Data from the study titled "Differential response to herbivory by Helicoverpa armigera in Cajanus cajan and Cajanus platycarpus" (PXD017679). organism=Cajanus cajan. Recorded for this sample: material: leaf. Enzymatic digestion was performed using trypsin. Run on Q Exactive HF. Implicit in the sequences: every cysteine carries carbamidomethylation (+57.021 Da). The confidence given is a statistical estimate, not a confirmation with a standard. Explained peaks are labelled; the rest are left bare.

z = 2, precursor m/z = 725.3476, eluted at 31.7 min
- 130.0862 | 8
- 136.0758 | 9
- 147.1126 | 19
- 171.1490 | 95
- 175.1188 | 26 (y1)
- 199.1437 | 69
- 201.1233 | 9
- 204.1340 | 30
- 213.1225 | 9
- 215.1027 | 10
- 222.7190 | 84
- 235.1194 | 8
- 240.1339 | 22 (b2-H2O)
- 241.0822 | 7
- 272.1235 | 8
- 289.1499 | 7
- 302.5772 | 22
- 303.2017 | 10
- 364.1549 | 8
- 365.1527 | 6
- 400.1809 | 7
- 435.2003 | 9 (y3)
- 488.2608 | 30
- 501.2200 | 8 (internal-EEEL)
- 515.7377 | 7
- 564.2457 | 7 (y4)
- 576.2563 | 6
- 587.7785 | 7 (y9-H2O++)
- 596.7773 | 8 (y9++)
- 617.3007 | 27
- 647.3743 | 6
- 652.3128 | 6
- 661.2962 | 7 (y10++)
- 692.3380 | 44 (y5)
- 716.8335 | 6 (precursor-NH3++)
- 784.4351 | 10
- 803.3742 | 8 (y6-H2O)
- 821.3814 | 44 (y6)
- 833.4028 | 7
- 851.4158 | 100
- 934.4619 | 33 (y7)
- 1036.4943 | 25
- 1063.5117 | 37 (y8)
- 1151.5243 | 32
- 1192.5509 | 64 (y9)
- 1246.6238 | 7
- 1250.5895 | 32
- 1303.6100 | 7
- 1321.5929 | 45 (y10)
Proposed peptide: KEEELEKEMER
Estimated confidence: very high, 99%
Mods: none | Molecular formula: C59H100N16O24S | Monoisotopic mass: 1448.6817 Da | Intensity explained: 34% | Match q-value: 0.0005 | Taxon: Cajanus cajan | Residues the ladder does not order: M9-E10
Likely interfering peptide: VVVDGQPHEHGFK, 2+, precursor 724.87. Ions: y1 147.11, b2 199.14, y4 488.26, y5 617.30, y7 851.42, y9 1036.49, y10 1151.52, y11 1250.59